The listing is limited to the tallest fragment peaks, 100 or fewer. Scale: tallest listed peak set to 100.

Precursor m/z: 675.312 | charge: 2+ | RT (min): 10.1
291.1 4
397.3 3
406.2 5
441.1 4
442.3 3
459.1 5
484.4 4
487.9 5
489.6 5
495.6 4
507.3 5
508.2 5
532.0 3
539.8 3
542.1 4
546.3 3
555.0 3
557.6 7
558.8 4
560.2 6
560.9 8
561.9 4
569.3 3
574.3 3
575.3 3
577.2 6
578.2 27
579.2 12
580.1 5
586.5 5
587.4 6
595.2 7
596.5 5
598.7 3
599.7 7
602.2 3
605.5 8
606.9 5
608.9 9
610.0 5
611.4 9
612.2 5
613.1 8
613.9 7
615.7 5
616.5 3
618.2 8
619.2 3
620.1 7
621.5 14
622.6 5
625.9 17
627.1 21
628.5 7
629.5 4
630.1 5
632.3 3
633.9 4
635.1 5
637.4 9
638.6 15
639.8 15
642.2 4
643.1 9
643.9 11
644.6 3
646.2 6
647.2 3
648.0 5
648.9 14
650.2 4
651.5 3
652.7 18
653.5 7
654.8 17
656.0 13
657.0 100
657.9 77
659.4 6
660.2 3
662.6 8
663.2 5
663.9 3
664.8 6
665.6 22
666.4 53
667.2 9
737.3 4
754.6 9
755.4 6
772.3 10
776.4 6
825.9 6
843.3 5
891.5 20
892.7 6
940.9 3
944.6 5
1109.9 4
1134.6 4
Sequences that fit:
  AGSNEDVVATDGSK (prob. 0.99)
Elemental formula: C53H88N16O25
Theoretical neutral mass: 1348.6107 Da
Bonds covered: 8 of 13
Protein: Phage capsid protein (NCTC503_01470, A0A4U9RDN9)
Protein positions: 240-253
Organism: Hathewaya histolytica
Order taken from the database: A1-G2, N4-E5, G12-K14
Peaks accounted for: p-H2O++ (666.4) | y6 (578.2) | y9 (891.5) | y6 13C (579.2) | b8 (772.3) | y12++ (611.4) | y8 (776.4) | y7-H2O (659.4) | y6-H2O (560.2) | y5 (507.3) | b5 (459.1) | b9 (843.3) | y4 (406.2) | y3 (291.1) | b5-H2O (441.1) | y11 (1134.6) | b6 (574.3) | a6 (546.3)

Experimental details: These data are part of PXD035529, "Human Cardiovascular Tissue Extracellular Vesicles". Experimental condition: organism: Homo sapiens; material: aortic valve tissue extracellular vesicles. Proteolytic enzyme: trypsin. Spectra from Orbitrap Fusion Lumos, fragmentation method CID. Expect fragment mass errors of up to 0.5 m/z.